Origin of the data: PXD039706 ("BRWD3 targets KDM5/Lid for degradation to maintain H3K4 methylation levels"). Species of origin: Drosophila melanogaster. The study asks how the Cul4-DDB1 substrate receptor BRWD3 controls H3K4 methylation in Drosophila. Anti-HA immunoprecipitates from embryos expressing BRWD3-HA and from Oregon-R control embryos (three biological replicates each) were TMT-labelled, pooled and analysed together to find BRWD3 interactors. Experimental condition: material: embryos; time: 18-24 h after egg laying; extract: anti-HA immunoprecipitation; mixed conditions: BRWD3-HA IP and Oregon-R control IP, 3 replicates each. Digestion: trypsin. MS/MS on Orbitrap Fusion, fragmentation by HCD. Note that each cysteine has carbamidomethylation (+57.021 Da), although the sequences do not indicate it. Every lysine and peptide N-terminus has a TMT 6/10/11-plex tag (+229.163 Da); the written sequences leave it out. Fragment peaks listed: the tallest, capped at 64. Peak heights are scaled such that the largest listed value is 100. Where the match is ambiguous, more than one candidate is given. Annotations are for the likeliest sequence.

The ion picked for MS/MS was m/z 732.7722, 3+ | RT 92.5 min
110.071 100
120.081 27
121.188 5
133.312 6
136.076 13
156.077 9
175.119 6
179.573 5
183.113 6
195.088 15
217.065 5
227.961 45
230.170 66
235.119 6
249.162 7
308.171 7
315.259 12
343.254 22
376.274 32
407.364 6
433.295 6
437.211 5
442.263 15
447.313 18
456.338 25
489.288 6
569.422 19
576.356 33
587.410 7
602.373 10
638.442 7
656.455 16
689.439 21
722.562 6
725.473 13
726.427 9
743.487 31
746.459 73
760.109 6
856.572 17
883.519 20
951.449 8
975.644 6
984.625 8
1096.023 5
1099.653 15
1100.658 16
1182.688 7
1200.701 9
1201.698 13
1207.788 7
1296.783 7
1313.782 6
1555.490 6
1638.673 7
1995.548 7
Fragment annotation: 110.071 is H immonium | 195.088 is int. HG | 230.170 is cleaved tag | 308.171 is int. LHG | 315.259 is a1 | 343.254 is b1 | 376.274 is y1 | 437.211 is int. HGIE | 442.263 is y6^2+ | 447.313 is y2 | 456.338 is b2 | 569.422 is b3 | 576.356 is y3 | 638.442 is b4-H2O | 656.455 is b4 | 689.439 is y4 | 725.473 is b5-H2O | 743.487 is b5 | 746.459 is y5 | 856.572 is b6 | 883.519 is y6 | 984.625 is b7 | 1099.653 is b8 | 1100.658 is b8 13C | 1182.688 is b9-H2O | 1200.701 is b9 | 1201.698 is b9 13C | 1313.782 is b10
Best hit: ILISSLQDTLHGIEAK 99%
Modifications: only the fixed ones | Molecular formula: C93[13C]8H172N22[15N]2O29 | Calculated mass: 2195.2931 Da | Error: +0.8 ppm | Cleavages seen: 15 of 15 | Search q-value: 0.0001 | From protein: Cleavage and polyadenylation specificity factor subunit 6 (Cpsf6, Q9VSH4) | Protein's organism: Drosophila melanogaster | Precursor neutral mass: 2195.295 Da | Order not shown by the fragments: none